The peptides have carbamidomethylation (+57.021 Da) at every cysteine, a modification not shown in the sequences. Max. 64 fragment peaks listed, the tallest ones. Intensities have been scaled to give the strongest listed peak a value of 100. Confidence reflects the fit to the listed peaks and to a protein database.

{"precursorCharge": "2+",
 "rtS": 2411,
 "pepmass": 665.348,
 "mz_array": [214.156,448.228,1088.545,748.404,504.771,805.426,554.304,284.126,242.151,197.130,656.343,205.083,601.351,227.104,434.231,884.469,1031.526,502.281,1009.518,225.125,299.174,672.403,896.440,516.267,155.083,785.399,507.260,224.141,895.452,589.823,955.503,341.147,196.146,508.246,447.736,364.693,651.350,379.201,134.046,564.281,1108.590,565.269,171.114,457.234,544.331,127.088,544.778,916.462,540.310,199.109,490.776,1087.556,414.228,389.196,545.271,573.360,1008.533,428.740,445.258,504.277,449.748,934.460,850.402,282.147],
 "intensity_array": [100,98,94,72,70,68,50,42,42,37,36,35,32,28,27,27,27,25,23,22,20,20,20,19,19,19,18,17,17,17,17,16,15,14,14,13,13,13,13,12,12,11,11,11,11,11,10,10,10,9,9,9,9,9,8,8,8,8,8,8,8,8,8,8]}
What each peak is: y1 at 134.046, y2 at 205.083, y6 at 651.350, y7 at 748.404, y8 at 805.426, y10 at 1031.526, y10²⁺ at 516.267, y11 at 1088.545, y11²⁺ at 544.778, b2 at 242.151, b3 at 299.174, b9²⁺ at 457.234, y9-H2O at 916.462, b2-H2O at 224.141, b2-NH3 at 225.125, b3-NH3 at 282.147, b4-NH3 at 379.201, b5-H2O at 507.260, b5-NH3 at 508.246, b6-H2O at 564.281, b6-NH3 at 565.269, b9-H2O at 895.452, b9-NH3 at 896.440, b9-H2O²⁺ at 448.228, b10-H2O at 1008.533, b10-NH3 at 1009.518, b10-H2O²⁺ at 504.771, b11-NH3 at 1108.590, b12-H2O²⁺ at 589.823, a2 at 214.156, p-H2O²⁺ at 656.343, int(GP-CO) at 127.088, int(GP) at 155.083, int(LG) at 171.114, int(PQ[Deamidated]-CO) at 199.109, int(PQ[Deamidated]) at 227.104, int(GPQ[Deamidated]) at 284.126, int(GPQ[Deamidated]G) at 341.147, int(GPPH) at 389.196, int(PPHL) at 445.258, int(PPHLV) at 544.331
First choice: QLGPQ[Deamidated]GPPHLVAD 0.99
Modified residues: deamidation on Q5
Calculated monoisotopic mass: 1328.6725 Da
Share of listed intensity explained: 74%
Backbone bonds with an ion: 8 of 12
Source protein: Gastrin (GAST, P01350)
Protein positions: 59-71
Species: Homo sapiens
Observed mass: 1328.681 Da
Order taken from the database: Q1-L2, P4-Q5, P8-H9, L10-V11

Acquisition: Species: Homo sapiens. Fragmentation = HCD.